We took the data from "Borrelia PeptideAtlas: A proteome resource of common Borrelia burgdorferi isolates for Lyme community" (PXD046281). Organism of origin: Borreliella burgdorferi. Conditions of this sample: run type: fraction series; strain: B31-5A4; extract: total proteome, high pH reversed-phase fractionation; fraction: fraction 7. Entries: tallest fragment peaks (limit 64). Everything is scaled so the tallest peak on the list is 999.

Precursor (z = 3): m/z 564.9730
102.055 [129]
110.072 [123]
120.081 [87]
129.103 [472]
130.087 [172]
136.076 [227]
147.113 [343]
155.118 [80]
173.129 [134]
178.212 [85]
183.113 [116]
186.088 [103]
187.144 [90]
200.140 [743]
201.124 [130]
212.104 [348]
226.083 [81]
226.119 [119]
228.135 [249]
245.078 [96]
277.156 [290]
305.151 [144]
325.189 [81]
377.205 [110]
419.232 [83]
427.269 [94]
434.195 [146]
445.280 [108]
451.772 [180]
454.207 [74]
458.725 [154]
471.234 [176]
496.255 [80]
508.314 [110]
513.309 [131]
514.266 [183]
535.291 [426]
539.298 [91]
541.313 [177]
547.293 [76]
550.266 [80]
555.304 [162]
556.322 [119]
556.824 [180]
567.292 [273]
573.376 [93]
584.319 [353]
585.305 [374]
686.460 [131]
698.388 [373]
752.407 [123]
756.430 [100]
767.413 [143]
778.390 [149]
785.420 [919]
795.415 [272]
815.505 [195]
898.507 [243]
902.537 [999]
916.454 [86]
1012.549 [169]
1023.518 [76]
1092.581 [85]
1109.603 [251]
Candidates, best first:
1. [+42.0106]-N[+0.9840]KANIPNISIAHTEK | 50%
2. [+42.0106]-NKAN[+0.9840]IPNISIAHTEK | 40%
The peaks do not settle the modification site.
Peak identities, taking the likeliest candidate: 147.11 (y(1)) | 377.21 (y(3)) | 514.27 (y(4)) | 585.31 (y(5)) | 698.39 (y(6)) | 785.42 (y(7)) | 898.51 (y(8)) | 1012.55 (y(9)) | 1109.60 (y(10)) | 555.30 (y(10)++) | 129.10 (y(1)-H2O) | 130.09 (y(1)-NH3) | 496.26 (y(4)-H2O) | 767.41 (y(7)-H2O) | 1092.58 (y(10)-NH3) | 325.19 (internal NIP) | 427.27 (internal KANI) | 102.06 (immonium E) | 110.07 (immonium H)